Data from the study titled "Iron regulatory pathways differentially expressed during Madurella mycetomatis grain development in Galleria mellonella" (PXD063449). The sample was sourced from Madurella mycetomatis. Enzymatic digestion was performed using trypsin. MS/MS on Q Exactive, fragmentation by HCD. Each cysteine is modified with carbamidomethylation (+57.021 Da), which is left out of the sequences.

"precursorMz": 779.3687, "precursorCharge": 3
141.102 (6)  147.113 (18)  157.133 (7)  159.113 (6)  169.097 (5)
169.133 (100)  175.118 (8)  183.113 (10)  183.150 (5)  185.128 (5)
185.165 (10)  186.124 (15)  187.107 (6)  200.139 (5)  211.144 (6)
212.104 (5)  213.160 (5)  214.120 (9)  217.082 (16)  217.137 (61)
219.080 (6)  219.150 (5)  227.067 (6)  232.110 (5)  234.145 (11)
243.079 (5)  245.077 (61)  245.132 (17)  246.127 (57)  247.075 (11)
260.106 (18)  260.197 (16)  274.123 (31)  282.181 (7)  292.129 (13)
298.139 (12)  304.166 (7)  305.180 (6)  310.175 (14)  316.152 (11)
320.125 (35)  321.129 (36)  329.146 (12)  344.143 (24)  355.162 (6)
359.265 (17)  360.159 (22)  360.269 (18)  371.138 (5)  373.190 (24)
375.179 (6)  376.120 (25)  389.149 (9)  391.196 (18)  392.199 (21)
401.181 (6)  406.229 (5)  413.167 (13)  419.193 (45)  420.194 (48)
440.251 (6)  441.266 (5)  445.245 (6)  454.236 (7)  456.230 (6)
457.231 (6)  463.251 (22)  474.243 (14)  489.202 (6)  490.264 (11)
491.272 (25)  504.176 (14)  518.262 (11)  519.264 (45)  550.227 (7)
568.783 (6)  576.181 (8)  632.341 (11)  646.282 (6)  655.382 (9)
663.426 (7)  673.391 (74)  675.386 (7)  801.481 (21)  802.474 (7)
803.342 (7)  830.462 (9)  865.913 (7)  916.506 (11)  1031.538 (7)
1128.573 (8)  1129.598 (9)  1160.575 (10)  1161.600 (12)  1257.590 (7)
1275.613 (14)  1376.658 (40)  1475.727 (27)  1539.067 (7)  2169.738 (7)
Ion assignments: 673.39 y7, 217.14 a2, 1376.66 y13, 1475.73 y14, 376.12 internal MDE, 344.14 internal DEV, 373.19 internal VCI, 360.16 b3, 463.25 y5, 801.48 y8, 147.11 y1, 245.13 b2, 1275.61 y12, 504.18 internal DEVC, 298.14 internal VTD-18, 916.51 y9, 234.15 y2, 316.15 internal VTD, 1160.58 y11, 389.15 internal EVC, 655.38 y7-18, 865.91 y16-18^2, 1031.54 y10, 1257.59 y12-18, 445.25 y5-18, 305.18 y3, 440.25 internal PIGTA, 489.20 b4, 371.14 internal EVC-18, 406.23 y4
Rank 1: LMDEVCIVTDEDDKPIGTASK
Est. probability: 0.99
Elemental formula: C97H162N24O38S2
Calculated monoisotopic mass: 2335.0923 Da
Intensity explained: 34%
Cleavages seen: 16 of 20
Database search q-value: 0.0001
Organism: Madurella mycetomatis
Observed mass: 2335.084 Da